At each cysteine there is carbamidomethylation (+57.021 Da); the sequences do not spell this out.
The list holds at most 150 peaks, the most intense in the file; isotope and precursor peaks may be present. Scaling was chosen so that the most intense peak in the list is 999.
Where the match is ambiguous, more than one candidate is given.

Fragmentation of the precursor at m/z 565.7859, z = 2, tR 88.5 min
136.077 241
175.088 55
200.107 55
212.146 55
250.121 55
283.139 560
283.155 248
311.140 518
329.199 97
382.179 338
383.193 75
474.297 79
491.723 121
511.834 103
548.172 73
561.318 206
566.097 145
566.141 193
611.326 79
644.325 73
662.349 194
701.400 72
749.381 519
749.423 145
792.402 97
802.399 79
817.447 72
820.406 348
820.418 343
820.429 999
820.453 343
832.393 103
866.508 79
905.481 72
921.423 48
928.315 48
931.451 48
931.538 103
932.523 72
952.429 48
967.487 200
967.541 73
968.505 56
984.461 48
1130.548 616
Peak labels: 136.077 -> imm Y, 283.139 -> a2, 311.140 -> b2, 382.179 -> b3, 561.318 -> y4, 662.349 -> y5, 749.381 -> y6, 820.429 -> y7, 967.487 -> y8
Candidate peptides:
  YFASTSLWR - 99%
Modified residues: none; Formula: C54H75N13O14; Precursor mass error: +1.4 ppm; Matched intensity: 46%; Backbone bonds with an ion: 5 of 8; Protein match: ATP-binding cassette sub-family D member 4 (D915_008838, A0A4E0R2E0); Protein positions: 246-254; Observed mass: 1129.557 Da; Order not fixed by the main ion series: S6-R9

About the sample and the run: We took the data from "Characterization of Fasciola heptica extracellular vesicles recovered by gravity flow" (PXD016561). Sample from Fasciola hepatica. Sample details: material: extracellular vesicles from excretory-secretory products; time: adult stage, 5 h culture; extract: gravity flow dialysis isolation. Enzymatic digestion was performed using trypsin.